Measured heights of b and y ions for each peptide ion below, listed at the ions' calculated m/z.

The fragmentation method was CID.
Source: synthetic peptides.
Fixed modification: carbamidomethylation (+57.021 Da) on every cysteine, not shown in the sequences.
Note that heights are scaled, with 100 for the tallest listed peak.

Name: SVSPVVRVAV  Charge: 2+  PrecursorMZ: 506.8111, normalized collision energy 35
187.11	12	b2
189.12	2	y2
272.18	1	y5++
274.14	16	b3
288.19	1	y3
321.72	1	y6++
363.22	1	b7++
370.24	31	y7++
371.19	1	b4
413.76	100	y8++
444.29	7	y4
448.27	32	b9++
463.30	1	y9++
470.26	1	b5
543.36	4	y5
569.33	3	b6
642.43	2	y6
725.43	3	b7
739.48	36	y7
824.50	5	b8
826.51	36	y8
895.54	5	b9
925.58	1	y9

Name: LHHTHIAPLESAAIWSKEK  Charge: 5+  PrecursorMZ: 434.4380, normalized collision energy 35
130.07	2	b3+++
147.11	2	y1
163.76	1	b4+++
164.43	1	y4+++
194.61	1	b3++
209.44	1	b5+++
226.46	1	y5+++
245.13	1	b4++
246.14	1	y4++
247.14	1	b6+++
251.15	9	b2
264.15	1	y6+++
276.16	2	y2
287.83	2	y7+++
303.17	7	b8+++
311.51	2	y8+++
313.66	5	b5++
339.18	8	y5++
340.52	38	y9+++
340.86	38	b9+++
370.20	5	b6++
383.54	2	y10+++
383.88	52	b10+++
388.21	2	b3
395.73	7	y6++
404.25	4	y3
405.72	41	b7++
412.89	8	b11+++
421.23	16	y11+++
436.57	1	b12+++
453.58	1	y12+++
454.25	60	b8++
460.25	2	b13+++
466.76	10	y8++
489.26	2	b4
491.28	4	y4
497.94	2	b14+++
510.28	57	y9++
510.79	100	b9++
514.96	3	y14+++
559.97	9	b15+++
574.80	31	y10++
575.31	31	b10++
588.98	1	b16+++
594.32	3	y16+++
618.83	2	b11++
626.32	6	b5
631.34	1	y11++
631.68	1	b17+++
640.01	1	y17+++
654.35	1	b12++
677.36	10	y5
679.87	1	y12++
689.86	1	b13++
715.39	1	y13++
739.40	2	b6
790.45	1	y6
810.44	2	b7
839.45	1	b15++
932.52	1	y8
1011.53	1	b18++
1019.55	1	y9
1028.04	1	y18++
1148.59	1	y10

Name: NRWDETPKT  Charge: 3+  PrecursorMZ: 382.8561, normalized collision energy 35
120.07	7	y1
136.08	2	b2++
173.11	5	y3++
223.63	13	y4++
229.12	10	b3++
248.16	2	y2
271.15	16	b2
286.63	16	b4++
288.16	4	y5++
345.21	100	y3
351.15	54	b5++
401.68	82	b6++
438.71	12	y7++
446.26	36	y4
450.20	3	b7++
457.23	6	b3
514.25	11	b8++
572.26	12	b4
575.30	9	y5
690.33	3	y6
701.30	10	b5
802.35	2	b6

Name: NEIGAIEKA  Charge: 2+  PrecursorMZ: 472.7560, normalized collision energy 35
230.64	1	y4++
244.09	46	b2
266.16	1	y5++
294.67	1	y6++
347.19	10	y3
357.18	52	b3
414.20	5	b4
415.73	2	y8++
428.23	12	b8++
460.28	13	y4
485.24	8	b5
531.31	8	y5
588.34	95	y6
598.32	8	b6
701.42	100	y7
727.36	16	b7
830.46	1	y8
855.46	1	b8

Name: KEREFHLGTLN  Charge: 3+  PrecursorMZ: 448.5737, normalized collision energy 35
133.06	4	y1
246.14	1	y2
258.14	1	b2
272.15	1	b4++
327.68	1	y6++
345.68	1	b5++
347.19	1	y3
404.21	3	y4
414.21	5	b6++
414.25	5	b3
465.74	1	y8++
470.75	7	b7++
499.26	5	b8++
517.30	1	y5
543.29	1	b4
549.79	15	b9++
606.33	100	b10++
608.31	4	y10++
654.36	1	y6
690.36	1	b5
801.43	1	y7
827.42	1	b6
930.47	1	y8
940.50	1	b7
997.52	1	b8
1098.57	1	b9

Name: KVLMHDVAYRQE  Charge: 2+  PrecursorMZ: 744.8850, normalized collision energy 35
228.17	1	b2
276.12	2	y2
341.25	5	b3
383.20	1	y6++
412.23	1	b7++
432.22	14	y3
447.75	1	b8++
472.30	13	b4
509.24	31	y8++
529.28	2	b9++
574.76	9	y9++
595.28	21	y4
607.33	22	b10++
609.35	31	b5
631.30	54	y10++
666.32	45	y5
671.36	40	b11++
680.84	59	y11++
724.38	38	b6
765.39	69	y6
823.45	20	b7
880.42	73	y7
894.49	14	b8
1017.47	100	y8
1057.55	16	b9
1148.52	44	y9
1213.65	8	b10
1261.60	31	y10
1341.71	1	b11
1360.67	6	y11